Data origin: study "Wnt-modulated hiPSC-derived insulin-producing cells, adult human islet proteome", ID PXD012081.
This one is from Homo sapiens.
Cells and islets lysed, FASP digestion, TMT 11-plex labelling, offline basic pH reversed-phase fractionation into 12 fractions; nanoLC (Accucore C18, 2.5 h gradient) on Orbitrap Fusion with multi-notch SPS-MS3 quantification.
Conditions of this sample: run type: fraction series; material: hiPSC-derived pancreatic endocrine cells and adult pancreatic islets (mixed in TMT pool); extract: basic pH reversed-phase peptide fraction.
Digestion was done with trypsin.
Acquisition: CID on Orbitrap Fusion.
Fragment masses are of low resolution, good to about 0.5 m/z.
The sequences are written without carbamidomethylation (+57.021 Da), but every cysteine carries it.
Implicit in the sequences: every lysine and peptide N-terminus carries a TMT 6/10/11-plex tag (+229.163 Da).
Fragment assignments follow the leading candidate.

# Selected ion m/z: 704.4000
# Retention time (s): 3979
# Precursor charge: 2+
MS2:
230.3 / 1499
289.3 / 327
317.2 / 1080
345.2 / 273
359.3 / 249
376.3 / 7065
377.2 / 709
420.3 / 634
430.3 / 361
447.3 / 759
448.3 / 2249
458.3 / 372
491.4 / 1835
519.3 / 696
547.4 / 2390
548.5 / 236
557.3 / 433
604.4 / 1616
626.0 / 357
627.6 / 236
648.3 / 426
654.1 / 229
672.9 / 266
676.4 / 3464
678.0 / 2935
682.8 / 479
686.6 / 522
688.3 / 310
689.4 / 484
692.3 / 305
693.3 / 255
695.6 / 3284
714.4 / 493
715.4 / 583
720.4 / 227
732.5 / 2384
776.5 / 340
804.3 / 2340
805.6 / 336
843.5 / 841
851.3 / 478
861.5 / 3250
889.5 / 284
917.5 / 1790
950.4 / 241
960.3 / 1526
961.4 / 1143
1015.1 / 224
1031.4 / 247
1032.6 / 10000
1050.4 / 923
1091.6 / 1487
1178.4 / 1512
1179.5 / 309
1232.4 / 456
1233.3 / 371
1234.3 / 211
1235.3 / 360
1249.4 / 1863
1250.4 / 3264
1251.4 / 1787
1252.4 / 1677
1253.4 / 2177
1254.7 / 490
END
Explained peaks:
289.3	a1
317.2	b1
359.3	y1-NH3
376.3	y1
377.2	y1 isotope
420.3	a2
430.3	b2-H2O
448.3	b2
491.4	y2
519.3	a3
547.4	b3
548.5	b3 isotope
604.4	y3
676.4	b4
695.6	precursor-H2O++
714.4	y4-H2O
715.4	y4-NH3
732.5	y4
776.5	a5
804.3	b5
843.5	y5-H2O
861.5	y5
917.5	b6
1032.6	b7
1091.6	y7
Candidate: SMVEQLDK
Reliability: fairly high, 90%
Could also be: DLVMGTDAK [very low, 5%]
More than one peptide fits the precursor and some of the fragments.
Modified residues: only the fixed ones; Elemental formula: C55[13C]8H108N12[15N]2O19S; Error: +0.7 ppm; Matched intensity: 62%; Bond coverage: 7 of 7; Order taken from the database: none